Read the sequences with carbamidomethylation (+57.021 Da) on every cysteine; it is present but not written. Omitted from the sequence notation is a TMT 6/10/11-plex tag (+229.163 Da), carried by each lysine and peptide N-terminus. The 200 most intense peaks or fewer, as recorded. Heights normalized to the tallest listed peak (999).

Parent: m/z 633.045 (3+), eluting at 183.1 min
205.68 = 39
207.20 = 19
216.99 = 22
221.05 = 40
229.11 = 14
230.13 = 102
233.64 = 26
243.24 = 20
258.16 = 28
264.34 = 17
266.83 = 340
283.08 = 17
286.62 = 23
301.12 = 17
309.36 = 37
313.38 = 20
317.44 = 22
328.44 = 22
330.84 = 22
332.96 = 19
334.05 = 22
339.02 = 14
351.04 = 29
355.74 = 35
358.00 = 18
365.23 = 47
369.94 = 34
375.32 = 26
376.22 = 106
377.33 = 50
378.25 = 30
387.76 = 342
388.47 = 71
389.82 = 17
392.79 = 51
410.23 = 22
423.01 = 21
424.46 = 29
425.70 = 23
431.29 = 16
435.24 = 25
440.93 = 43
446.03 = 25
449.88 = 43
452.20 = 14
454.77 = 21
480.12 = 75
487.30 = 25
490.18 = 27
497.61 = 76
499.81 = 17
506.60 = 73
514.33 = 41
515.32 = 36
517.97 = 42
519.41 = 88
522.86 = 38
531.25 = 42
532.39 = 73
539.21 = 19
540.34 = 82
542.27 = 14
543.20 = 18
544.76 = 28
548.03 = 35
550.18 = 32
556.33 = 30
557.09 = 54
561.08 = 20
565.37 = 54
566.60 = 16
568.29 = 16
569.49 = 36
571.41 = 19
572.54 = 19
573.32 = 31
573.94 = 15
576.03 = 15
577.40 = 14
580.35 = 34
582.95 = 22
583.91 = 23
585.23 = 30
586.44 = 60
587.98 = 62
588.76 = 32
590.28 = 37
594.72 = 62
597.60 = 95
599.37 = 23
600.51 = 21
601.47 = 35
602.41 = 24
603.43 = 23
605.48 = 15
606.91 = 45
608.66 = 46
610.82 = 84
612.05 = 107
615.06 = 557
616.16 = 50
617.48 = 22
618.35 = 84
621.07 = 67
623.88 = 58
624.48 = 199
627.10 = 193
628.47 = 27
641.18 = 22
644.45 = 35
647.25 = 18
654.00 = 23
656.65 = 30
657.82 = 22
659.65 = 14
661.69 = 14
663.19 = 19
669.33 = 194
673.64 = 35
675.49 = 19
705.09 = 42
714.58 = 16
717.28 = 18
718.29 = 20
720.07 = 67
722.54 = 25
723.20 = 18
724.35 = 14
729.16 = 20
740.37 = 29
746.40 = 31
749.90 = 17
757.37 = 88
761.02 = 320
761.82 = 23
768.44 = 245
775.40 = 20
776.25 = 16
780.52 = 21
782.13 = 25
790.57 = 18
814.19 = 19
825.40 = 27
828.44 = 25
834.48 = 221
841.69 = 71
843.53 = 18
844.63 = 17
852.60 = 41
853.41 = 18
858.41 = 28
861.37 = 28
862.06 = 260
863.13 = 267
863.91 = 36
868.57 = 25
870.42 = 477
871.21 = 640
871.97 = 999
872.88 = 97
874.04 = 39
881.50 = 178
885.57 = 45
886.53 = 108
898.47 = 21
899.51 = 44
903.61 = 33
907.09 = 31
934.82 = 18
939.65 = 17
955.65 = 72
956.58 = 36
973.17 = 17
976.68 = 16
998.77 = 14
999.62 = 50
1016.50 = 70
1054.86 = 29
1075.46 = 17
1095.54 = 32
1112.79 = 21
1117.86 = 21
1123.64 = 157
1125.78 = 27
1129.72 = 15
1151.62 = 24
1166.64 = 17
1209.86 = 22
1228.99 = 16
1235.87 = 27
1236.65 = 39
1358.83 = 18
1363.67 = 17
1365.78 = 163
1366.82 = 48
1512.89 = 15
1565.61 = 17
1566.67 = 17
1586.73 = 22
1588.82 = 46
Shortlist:
1. FYEVLLELEKR	secure
Explained intensity: 29%
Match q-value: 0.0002
Protein: 3-keto-steroid reductase/17-beta-hydroxysteroid dehydrogenase 7 (Hsd17b7, O88736)
Position in protein: 312-322
Protein's organism: Mus musculus
Measured neutral mass: 1896.113 Da
Stretches of unproven order: none
Peak assignments: 615.06 y8 2+ | 387.76 y4 2+ | 266.83 y2 2+ | 761.02 y10 2+ | 862.06 b10 2+ | 768.44 b4 | 669.33 b3 | 627.10 prec-H2O 3+ | 881.50 b5 | 1365.78 b9 | 1123.64 b7 | 886.53 y5-NH3 | 540.34 b2 | 532.39 y2 | 565.37 y7 2+ | 1366.82 b9 13C | 1236.65 b8 | 644.45 y3-NH3 | 903.61 y5

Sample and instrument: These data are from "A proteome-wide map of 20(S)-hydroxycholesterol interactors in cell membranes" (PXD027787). The origin of the sample is Mus musculus. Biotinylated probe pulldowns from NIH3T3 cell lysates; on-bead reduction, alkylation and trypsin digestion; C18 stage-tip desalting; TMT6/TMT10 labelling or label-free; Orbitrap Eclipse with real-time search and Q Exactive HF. The protease here was trypsin. Fragmentation used: CID. The fragment scans are low resolution (about ±0.5 m/z).